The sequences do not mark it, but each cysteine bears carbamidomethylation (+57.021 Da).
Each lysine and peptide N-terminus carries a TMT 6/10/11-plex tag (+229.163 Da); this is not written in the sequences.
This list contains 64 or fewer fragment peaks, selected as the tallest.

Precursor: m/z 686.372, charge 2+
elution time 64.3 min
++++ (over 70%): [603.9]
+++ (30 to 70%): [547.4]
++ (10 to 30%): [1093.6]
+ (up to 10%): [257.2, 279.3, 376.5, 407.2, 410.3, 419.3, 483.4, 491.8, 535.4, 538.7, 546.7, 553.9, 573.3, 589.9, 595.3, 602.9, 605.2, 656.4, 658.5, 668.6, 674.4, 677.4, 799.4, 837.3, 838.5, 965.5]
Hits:
* TLETYQQLF, 0.99
Calculated monoisotopic mass: 1370.7285 Da; Explained intensity: 22%; Cleavages seen: 5 of 8; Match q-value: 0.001; Precursor neutral mass: 1370.729 Da; Order taken from the database: T1-E3, L8-F9
Peaks accounted for:
* 1093.6 = b7
* 837.3 = b5
* 965.5 = b6
* 674.4 = b4
* 573.3 = b3
* 279.3 = y2
* 799.4 = y6
* 535.4 = y4
* 677.4 = precursor-H2O 2+
* 407.2 = y3
* 656.4 = b4-H2O
* 838.5 = b5 isotope

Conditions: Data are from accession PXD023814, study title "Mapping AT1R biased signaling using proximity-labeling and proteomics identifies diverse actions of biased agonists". Source species: Homo sapiens. Experimental condition: material: cells (streptavidin-enriched proximity-labeled proteins); genotype: doxycycline-inducible AT1R-APEX overexpression; extract: biotin-streptavidin enrichment; method: TMT multiplexed labeling, Orbitrap. The peptides come from proteins digested with trypsin. MS2 fragmentation method: CID. MS2 resolution: low (0.5 m/z tolerance).